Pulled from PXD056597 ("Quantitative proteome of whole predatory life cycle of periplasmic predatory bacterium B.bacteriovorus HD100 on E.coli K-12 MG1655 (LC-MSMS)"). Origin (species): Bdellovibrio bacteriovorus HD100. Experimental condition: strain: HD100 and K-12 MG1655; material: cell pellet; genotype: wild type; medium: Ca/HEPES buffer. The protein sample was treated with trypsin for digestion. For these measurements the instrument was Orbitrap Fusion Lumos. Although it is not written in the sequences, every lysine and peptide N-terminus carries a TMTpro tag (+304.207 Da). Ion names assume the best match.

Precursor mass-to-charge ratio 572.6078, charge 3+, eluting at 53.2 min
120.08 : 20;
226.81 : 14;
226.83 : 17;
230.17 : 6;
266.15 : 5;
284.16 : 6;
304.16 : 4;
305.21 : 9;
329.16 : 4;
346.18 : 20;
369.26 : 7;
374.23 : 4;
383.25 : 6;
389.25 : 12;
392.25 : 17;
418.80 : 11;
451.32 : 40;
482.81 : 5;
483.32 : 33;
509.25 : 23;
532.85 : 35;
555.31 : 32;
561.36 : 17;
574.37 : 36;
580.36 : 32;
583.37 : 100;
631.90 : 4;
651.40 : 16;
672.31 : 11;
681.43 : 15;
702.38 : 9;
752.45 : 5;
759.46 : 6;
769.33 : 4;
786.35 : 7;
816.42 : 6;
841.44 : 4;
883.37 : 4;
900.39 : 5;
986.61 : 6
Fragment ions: y3 +GNR (346.18), y4 +Y (509.25), y5 +Y (672.31), y6 +N (786.35), y7 +N (900.39), b1 +S (392.25), b2 +Y (555.31), b3 +F (702.38), b4 +N (816.42), y3-17 (329.16), y6-17 (769.33), y7-17 (883.37), imm F (120.08), intact tag (305.21)
First choice: SYFNNNYYGNR - secure, 99%
Modified residues: only the fixed ones
Formula: C71[13C]7H107N19[15N]2O23
Error: -0.5 ppm
Intensity explained: 28%
Bond coverage: 8 of 10
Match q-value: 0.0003
Taxon: Bdellovibrio bacteriovorus
Measured neutral mass: 1714.802 Da
Order not fixed by the main ion series: G9-R11